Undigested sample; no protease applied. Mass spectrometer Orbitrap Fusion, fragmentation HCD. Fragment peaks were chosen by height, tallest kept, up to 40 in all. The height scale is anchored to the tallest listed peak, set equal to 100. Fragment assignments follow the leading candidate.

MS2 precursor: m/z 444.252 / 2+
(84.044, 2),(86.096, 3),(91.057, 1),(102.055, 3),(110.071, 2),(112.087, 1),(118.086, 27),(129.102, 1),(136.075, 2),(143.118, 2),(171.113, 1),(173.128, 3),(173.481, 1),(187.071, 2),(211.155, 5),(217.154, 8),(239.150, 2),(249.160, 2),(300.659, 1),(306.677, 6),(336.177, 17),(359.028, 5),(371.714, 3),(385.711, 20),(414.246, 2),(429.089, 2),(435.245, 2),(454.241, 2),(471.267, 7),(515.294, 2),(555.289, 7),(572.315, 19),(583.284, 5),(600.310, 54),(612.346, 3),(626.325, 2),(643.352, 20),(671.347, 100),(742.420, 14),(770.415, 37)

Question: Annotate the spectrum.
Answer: immonium E-18 84.044, immonium E 102.055, immonium R-17 112.087, y1 118.086, internal AV-28 143.118, internal AV 171.113, internal GE 187.071, y2 217.154, b2-17 239.150, b6^2 300.659, b7^2 336.177, b8^2 385.711, b4 414.246, parent-18^2 435.245, b5-17 454.241, b5 471.267, a6 572.315, b6-17 583.284, b6 600.310, a7 643.352, b7 671.347, a8 742.420, b8 770.415

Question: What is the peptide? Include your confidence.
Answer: RVSAGEAVV
Posterior probability: 99%

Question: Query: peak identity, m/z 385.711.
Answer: At m/z 385.711 the ion is b8^2, which denotes the first 8 residues (RVSAGEAV), charge 2+.